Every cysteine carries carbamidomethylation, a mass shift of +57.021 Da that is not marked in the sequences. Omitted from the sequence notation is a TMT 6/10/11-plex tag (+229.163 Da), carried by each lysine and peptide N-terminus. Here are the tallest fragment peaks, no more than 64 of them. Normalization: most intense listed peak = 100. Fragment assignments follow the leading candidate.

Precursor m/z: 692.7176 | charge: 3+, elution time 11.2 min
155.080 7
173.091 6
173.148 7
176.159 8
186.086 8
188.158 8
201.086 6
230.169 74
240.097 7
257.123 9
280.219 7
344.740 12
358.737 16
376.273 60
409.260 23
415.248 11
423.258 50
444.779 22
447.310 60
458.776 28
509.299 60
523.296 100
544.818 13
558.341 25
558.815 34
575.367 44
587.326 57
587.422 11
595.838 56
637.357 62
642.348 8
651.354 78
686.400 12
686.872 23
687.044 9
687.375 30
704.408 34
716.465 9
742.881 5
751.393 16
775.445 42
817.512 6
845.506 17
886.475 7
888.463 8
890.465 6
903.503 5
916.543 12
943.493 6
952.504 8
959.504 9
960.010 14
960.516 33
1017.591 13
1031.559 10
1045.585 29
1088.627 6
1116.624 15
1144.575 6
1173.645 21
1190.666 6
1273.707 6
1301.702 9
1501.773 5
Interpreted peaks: 376.273 -> y1 | 447.310 -> y2 | 575.367 -> y3 | 704.408 -> y4 | 775.445 -> y5 | 903.503 -> y6 | 960.516 -> y7 | 1031.559 -> y8 | 587.422 -> b1 | 716.465 -> b2 | 358.737 -> b2^2 | 845.506 -> b3 | 423.258 -> b3^2 | 916.543 -> b4 | 458.776 -> b4^2 | 1045.585 -> b5 | 523.296 -> b5^2 | 1116.624 -> b6 | 558.815 -> b6^2 | 1173.645 -> b7 | 587.326 -> b7^2 | 1301.702 -> b8 | 651.354 -> b8^2 | 686.872 -> b9^2 | 1501.773 -> b10 | 751.393 -> b10^2 | 558.341 -> y3-NH3 | 686.400 -> y4-H2O | 886.475 -> y6-NH3 | 943.493 -> y7-NH3 | 642.348 -> b8-H2O^2 | 742.881 -> b10-NH3^2 | 817.512 -> a3 | 1017.591 -> a5 | 1088.627 -> a6 | 1273.707 -> a8 | 687.044 -> p-NH3^3 | 173.091 -> int. EA-CO | 186.086 -> int. GQ | 201.086 -> int. EA | 257.123 -> int. AGQ | 230.169 -> tag ion | 687.375 -> b9^2 13C
Leading candidate: KEEAEAGQAEQAK 0.99
Calculated mass: 2075.1467 Da; Backbone bonds with an ion: 12 of 12; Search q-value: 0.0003; Observed mass: 2075.131 Da

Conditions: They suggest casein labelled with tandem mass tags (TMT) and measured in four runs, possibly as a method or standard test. Protease: trypsin. How were the ions fragmented? By HCD.